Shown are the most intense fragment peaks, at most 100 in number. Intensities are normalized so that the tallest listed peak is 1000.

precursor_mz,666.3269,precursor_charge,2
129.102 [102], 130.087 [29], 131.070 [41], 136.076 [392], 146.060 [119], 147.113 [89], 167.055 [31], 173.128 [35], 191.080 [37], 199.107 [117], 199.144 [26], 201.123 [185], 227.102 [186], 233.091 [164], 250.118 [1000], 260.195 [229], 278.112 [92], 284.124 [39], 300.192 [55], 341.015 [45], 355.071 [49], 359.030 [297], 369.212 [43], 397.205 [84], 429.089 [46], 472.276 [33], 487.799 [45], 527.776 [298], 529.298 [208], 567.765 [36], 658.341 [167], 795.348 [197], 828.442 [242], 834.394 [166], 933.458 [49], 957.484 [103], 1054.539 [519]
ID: NYPEGIEGPDIK [99%]
PTMs: none | Backbone bonds with an ion: 8 of 11 | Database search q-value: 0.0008 | Protein match: Eukaryotic initiation factor 4F subunit p150 (TIF4631, P39935) | Protein positions: 431-442 | Taxon: Saccharomyces cerevisiae | Cleavage: one end was not made by the enzyme | Order taken from the database: N1-Y2, G5-I6, P9-D10
Assignments:
  129.102 y1-H2O
  130.087 y1-NH3
  136.076 imm. Y
  147.113 y1
  199.107 int(PE-CO)
  227.102 int(PE)
  250.118 a2
  260.195 y2
  278.112 b2
  284.124 int(PEG)
  397.205 int(PEGI)
  472.276 y4
  527.776 y10++
  529.298 y5
  658.341 y6
  828.442 y8
  957.484 y9
  1054.539 y10

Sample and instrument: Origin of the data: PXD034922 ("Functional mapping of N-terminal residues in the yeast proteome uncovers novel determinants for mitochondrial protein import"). The material is from Saccharomyces cerevisiae. IgG affinity purification of protein A-tagged NAT subunits with ribosomes; overnight trypsin digestion; nanoLC C18 50 cm column, 98 min gradient; Q Exactive Plus, positive mode, Top20 data-dependent HCD. The sample: strain: BY4741; material: cells; genotype: ARD1-protein A tagged; treatment: bait Ard1p (NatA); extract: IgG affinity purification of translating ribosomes (sel-TRAP). The protease here was trypsin. Fragmentation | HCD.